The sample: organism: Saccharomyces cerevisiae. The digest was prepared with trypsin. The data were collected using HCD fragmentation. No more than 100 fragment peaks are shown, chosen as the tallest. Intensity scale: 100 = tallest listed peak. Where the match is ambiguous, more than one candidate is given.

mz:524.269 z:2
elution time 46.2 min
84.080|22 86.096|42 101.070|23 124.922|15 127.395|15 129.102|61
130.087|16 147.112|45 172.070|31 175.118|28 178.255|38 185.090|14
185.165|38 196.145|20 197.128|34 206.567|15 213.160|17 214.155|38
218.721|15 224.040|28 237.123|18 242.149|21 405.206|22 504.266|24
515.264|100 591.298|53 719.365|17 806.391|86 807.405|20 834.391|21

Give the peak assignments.
ion	m/z
precursor-H2O^2	515.26
y7	806.39
y1-H2O	129.10
y5	591.30
y1	147.11
Imm-L/I	86.10
a2	214.16
y4	504.27
a1	101.07
Imm-K-NH3	84.08
y3	405.21
b2	242.15
y6	719.37
y1-NH3	130.09

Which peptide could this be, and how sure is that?
  QLSQSVEEK (confident)

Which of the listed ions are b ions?
b2.